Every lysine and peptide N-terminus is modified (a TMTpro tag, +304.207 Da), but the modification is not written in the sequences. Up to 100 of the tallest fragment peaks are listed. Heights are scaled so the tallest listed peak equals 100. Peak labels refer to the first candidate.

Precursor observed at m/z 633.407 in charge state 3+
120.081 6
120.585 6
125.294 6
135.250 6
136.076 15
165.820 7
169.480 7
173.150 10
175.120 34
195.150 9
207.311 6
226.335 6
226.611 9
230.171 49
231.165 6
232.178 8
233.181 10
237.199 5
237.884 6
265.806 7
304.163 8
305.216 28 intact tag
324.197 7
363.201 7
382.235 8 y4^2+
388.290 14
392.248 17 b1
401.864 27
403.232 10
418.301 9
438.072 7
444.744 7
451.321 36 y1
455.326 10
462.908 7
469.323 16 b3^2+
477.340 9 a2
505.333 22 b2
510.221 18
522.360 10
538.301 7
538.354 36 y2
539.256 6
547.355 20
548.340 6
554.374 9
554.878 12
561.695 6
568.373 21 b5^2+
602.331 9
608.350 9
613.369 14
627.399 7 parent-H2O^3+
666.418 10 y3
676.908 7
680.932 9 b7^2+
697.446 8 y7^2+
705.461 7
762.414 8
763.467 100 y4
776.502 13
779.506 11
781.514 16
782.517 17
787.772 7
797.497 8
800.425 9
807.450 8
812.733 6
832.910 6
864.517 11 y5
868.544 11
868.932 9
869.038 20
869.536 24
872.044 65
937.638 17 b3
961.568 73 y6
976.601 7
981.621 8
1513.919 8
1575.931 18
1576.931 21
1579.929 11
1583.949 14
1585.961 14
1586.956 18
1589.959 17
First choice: SLKPTPQSK (99%)
Molecular formula: C67[13C]21H151N15[15N]6O23
Intensity explained: 33%
Backbone bonds with an ion: 8 of 8
Precursor neutral mass: 1897.199 Da
Residues the ladder does not order: none

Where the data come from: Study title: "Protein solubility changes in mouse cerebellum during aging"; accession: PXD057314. The biological material was derived from Mus musculus. Experimental condition: run type: fraction series; material: cerebellum; fraction: 30. The sample was digested using trypsin. Instrument and fragmentation method: Orbitrap Exploris 480, HCD.